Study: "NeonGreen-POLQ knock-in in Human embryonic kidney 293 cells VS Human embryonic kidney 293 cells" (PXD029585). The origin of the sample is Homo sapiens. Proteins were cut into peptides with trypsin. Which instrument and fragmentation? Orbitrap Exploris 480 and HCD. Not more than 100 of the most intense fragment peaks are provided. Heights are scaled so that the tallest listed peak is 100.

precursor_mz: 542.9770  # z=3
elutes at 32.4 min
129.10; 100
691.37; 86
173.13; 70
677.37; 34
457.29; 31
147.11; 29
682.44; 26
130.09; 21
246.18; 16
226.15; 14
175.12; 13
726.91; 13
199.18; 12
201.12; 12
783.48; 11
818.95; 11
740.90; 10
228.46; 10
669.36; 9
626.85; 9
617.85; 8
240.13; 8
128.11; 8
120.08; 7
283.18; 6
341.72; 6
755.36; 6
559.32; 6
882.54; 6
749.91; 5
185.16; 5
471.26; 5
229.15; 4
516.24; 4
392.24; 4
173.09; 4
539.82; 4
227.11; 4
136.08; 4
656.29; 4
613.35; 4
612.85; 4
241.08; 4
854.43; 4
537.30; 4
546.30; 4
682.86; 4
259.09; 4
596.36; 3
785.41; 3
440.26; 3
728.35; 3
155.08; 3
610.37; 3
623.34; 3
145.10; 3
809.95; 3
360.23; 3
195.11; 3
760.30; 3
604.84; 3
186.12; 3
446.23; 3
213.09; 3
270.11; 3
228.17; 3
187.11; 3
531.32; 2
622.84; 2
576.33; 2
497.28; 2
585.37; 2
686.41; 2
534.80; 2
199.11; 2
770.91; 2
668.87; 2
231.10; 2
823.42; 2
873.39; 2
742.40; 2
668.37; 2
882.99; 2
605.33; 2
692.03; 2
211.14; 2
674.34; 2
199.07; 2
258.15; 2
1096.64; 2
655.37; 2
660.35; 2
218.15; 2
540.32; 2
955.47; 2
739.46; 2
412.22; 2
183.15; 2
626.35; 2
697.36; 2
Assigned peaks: 147.11 is y1 | 246.18 is y2 | 686.41 is y6 | 534.80 is y9++ | 446.23 is b4 | 559.32 is b5 | 785.41 is b7 | 471.26 is b8++ | 576.33 is b10++ | 626.85 is b11++ | 691.37 is b12++ | 740.90 is b13++ | 129.10 is y1-H2O | 130.09 is y1-NH3 | 228.17 is y2-H2O | 227.11 is b2-NH3 | 617.85 is b11-H2O++ | 682.86 is b12-NH3++ | 531.32 is a5 | 537.30 is precursor-NH3+++
ID: SRTTLPERPLTEVK - 0.99
Mods: none | Precursor error: -0.6 ppm | Matched intensity: 40% | Cleavages seen: 8 of 13 | Taxon: Homo sapiens